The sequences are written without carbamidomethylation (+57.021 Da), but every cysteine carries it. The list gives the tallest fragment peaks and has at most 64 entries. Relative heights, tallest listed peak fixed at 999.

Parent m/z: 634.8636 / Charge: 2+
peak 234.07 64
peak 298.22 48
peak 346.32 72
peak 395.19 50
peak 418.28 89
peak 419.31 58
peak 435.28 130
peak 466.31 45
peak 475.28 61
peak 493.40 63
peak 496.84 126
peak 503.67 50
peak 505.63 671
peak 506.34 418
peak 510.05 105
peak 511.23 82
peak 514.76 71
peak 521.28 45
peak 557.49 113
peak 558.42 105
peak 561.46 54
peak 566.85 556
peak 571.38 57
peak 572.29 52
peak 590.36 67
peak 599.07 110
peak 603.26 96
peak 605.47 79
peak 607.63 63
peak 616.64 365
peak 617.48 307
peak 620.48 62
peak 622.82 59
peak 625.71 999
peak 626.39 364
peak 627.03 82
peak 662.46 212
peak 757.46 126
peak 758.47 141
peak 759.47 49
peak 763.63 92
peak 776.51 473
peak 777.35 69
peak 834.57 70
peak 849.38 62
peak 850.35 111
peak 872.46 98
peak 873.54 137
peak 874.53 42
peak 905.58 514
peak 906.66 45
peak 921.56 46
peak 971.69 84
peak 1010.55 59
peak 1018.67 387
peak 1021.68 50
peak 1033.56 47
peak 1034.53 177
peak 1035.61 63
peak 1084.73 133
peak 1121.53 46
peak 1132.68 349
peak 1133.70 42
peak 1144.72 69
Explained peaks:
b2-NH3 234.07
y2 298.22
b3-H2O 346.32
y3-NH3 418.28
y3 435.28
b4-H2O 475.28
b4 493.40
y4 506.34
y9 2+ 510.05
y10 2+ 566.85
b5-NH3 590.36
y5 605.47
precursor-H2O 2+ 625.71
y6 662.46
y7-H2O 758.47
y7 776.51
y7 isotope 777.35
b8 834.57
y8 905.58
y8 isotope 906.66
b9 971.69
y9 1018.67
b10 1084.73
y10 1132.68
y10 isotope 1133.70
Ranked matches: {"K[+8.0142]NIENGVAHIR[+10.0083]": "99%"}
Modifications: a heavy SILAC label on K1 and a heavy SILAC label on R11; Precursor mass error: +0.8 ppm; Intensity explained: 55%; Bonds covered: 10 of 10; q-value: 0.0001; Protein match: Small ribosomal subunit protein uS11 (rpsK, A6QJ67); Position in protein: 14-24; Species: Staphylococcus aureus; Order taken from the database: none

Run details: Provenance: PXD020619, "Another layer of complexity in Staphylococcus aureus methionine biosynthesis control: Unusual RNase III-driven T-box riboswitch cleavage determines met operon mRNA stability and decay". Taxon: Staphylococcus aureus subsp. aureus str. Newman. Digestion was done with trypsin. Fragmented by CID. Expect fragment mass errors of up to 0.5 m/z.